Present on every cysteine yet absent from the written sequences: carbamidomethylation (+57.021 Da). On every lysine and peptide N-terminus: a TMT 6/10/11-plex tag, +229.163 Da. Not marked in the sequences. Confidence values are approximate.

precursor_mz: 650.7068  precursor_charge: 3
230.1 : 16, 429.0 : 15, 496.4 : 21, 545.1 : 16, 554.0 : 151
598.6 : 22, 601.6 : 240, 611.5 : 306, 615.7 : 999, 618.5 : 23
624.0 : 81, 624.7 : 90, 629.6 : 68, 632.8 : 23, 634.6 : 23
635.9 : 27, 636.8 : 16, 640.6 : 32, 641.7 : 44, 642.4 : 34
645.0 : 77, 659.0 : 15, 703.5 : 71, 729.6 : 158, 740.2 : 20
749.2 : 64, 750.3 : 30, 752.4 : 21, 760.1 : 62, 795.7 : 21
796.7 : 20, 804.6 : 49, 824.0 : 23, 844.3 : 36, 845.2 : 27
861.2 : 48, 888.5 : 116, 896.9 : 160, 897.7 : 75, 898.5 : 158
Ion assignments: b4++ 496.4 | b5++ 554.0 | b6++ 611.5 | b8++ 703.5 | y6+ 729.6 | b9++ 760.1 | y11++ 804.6 | b10++ 824.0 | y7+ 844.3 | b11++ 888.5
Possible identities:
1. LQYKDDALIQER (confidence 99%)
Modified residues: only the fixed ones; Molecular formula: C81[13C]8H146N20[15N]2O26; Calculated monoisotopic mass: 1949.0988 Da; Mass error: -0.1 ppm; Share of listed intensity explained: 28%; Source protein: XK-related protein 4 (Xkr4, Q5GH67); Residues: 629-640; Precursor neutral mass: 1949.099 Da

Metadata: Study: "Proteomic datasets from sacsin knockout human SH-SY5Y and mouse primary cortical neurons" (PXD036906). The sample under study is from Mus musculus. Enzyme used for proteolysis: trypsin. The fragmentation method was CID. Fragments were measured at unit resolution, so match them within 0.5 m/z.